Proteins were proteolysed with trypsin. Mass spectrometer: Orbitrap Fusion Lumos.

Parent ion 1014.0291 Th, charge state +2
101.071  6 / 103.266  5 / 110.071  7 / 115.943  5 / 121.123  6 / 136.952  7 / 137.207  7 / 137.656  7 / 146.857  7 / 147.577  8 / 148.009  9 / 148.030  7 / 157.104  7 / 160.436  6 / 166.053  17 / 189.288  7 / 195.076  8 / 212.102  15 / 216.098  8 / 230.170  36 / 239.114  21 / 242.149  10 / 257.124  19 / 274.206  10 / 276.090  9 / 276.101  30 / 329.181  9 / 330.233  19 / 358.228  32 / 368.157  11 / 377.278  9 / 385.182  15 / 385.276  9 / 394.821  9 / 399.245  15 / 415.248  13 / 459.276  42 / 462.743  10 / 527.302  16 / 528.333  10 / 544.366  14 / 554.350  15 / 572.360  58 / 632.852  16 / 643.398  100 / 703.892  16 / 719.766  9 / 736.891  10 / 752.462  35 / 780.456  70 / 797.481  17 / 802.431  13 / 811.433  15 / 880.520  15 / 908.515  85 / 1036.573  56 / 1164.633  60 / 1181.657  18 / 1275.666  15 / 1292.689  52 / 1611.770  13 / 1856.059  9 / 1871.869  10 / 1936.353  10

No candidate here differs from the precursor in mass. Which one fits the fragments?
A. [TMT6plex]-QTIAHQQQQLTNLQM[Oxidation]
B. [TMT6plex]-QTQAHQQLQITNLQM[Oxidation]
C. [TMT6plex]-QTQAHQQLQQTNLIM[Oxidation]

A - [TMT6plex]-QTIAHQQQQLTNLQM[Oxidation]. b and y ions with a match: 10 for A, 5 for B and 5 for C.

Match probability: 99%
Assignments: 643.398 (b4), 908.515 (b6), 780.456 (b5), 1164.633 (b8), 572.360 (b3), 1036.573 (b7), 1292.689 (b9), 459.276 (b2), 230.170 (cleaved tag), 752.462 (a5), 358.228 (b1), 276.101 (y2-H2O), 330.233 (a1), 257.124 (internal-QQ), 166.053 (y1), 554.350 (b3-H2O), 385.182 (internal-QQQ), 1275.666 (b9-NH3), 880.520 (a6), 544.366 (a3), 242.149 (internal-QL), 329.181 (internal-LTN), 216.098 (internal-TN), 110.071 (H immonium), 101.071 (Q immonium)